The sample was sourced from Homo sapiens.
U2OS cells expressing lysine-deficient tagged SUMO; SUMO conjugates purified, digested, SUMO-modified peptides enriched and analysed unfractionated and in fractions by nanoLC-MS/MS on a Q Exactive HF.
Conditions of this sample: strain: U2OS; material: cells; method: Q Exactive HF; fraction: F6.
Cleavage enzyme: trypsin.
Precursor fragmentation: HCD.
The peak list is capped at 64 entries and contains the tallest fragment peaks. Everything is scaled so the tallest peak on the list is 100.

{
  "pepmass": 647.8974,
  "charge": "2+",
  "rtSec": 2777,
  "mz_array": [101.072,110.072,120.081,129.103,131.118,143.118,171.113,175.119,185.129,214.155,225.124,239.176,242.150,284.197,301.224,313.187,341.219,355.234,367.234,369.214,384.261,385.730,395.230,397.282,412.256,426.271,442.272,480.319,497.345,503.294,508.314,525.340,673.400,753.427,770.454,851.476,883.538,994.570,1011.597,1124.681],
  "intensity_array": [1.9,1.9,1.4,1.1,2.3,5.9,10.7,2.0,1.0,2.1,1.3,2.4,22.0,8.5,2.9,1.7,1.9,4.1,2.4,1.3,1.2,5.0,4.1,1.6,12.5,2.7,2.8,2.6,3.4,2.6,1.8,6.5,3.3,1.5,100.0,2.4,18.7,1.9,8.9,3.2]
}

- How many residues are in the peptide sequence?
  The peptide is 12 residues long.

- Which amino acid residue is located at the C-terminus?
  R, that is, arginine.

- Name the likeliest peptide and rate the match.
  {"AVLQLPGLTQVR": "99%"}

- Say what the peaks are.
  imm Q at 101.072; a2 at 143.118; b2 at 171.113; y1 at 175.119; internal LQ-CO at 214.155; internal LQ at 242.150; b3 at 284.197; internal VLQ at 341.219; internal LQL at 355.234; internal PGLT at 369.214; a4 at 384.261; y7++ at 385.730; b4-NH3 at 395.230; b4 at 412.256; y8++ at 442.272; a5 at 497.345; y4 at 503.294; b5-NH3 at 508.314; b5 at 525.340; y6 at 673.400; y7-NH3 at 753.427; y7 at 770.454; y8 at 883.538; y9-NH3 at 994.570; y9 at 1011.597; y10 at 1124.681

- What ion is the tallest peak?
  The m/z 770.454 peak is y7, meaning the last 7 residues (PGLTQVR), charge 1+.